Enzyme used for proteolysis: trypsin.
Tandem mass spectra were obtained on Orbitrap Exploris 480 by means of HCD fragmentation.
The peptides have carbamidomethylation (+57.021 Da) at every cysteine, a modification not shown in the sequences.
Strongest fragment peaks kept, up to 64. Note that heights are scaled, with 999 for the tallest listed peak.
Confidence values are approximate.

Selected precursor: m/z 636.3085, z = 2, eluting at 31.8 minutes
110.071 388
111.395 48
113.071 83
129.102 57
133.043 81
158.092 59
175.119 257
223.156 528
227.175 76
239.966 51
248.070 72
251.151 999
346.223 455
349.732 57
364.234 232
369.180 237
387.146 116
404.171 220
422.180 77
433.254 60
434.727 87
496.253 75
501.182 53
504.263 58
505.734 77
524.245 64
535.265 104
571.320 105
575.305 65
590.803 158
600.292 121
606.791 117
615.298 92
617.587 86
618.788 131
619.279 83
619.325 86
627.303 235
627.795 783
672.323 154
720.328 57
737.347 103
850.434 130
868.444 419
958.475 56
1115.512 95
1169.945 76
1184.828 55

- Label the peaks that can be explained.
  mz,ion
175.12,y1 +R
422.18,y3 +CS
535.27,y4 +L
672.32,y5 +H
868.44,y7 +PV
434.73,y7^2+
248.07,b2 +CS
404.17,b3 +R
600.29,b5 +PV
737.35,b6 +H
369.18,b6^2+
850.43,b7 +L
505.73,b8^2+ +C
158.09,y1-NH3
504.26,y8-NH3^2+
387.15,b3-NH3
720.33,b6-NH3
133.04,a1
627.30,precursor-H2O^2+
627.80,precursor-NH3^2+
223.16,int. HL-CO
251.15,int. HL
110.07,imm. H

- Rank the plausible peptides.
  CSRPVHLCSR
Chance of being right: 99%

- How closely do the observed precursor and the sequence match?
  Theoretical m/z = 636.3084, thus error = +0.1 ppm.